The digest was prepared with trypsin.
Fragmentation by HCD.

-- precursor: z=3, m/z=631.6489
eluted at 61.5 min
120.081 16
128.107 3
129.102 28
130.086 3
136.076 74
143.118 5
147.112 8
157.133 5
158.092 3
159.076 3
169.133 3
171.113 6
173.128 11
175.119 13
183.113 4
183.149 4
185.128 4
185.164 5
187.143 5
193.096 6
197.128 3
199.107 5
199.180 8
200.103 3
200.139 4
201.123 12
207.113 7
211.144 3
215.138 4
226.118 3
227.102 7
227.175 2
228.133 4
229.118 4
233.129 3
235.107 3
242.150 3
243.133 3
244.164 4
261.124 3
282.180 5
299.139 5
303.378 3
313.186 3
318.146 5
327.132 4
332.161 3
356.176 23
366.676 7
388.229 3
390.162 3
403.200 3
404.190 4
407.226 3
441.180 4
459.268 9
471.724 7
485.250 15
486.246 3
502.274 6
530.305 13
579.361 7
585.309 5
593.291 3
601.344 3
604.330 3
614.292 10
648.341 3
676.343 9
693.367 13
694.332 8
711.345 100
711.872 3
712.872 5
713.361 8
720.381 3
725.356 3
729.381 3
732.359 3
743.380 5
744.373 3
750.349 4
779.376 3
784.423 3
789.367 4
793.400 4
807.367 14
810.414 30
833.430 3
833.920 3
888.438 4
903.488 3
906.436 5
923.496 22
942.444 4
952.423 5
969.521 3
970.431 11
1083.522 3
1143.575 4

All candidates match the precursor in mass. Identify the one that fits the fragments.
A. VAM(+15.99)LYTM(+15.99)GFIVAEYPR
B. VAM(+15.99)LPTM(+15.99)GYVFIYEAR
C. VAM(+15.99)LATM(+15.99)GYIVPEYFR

Candidate C. Ion types: b and y; matched: 3 for A, 3 for B and 16 for C.

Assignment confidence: very high
Peak annotations: 175.119 y1; 485.250 y3; 243.133 y3^2; 614.292 y4; 711.345 y5; 356.176 y5^2; 810.414 y6; 923.496 y7; 1143.575 y9; 171.113 b2; 318.146 b3; 502.274 b5; 750.349 b7; 807.367 b8; 970.431 b9; 1083.522 b10; 158.092 y1-17; 299.139 y4-17^2; 888.438 y15-18^2; 585.309 b6-18; 743.380 b8-64; 789.367 b8-18; 906.436 b9-64; 952.423 b9-18; 143.118 a2; 779.376 a8; 942.444 a9; 157.133 int(LA-28); 169.133 int(VP-28); 185.128 int(LA); 197.128 int(VP); 199.107 int(PE-28); 227.102 int(PE); 261.124 int(M(+15.99)L); 332.161 int(AM(+15.99)L); 390.162 int(PEY); 403.200 int(AM(+15.99)LA); 120.081 immonium F; 136.076 immonium Y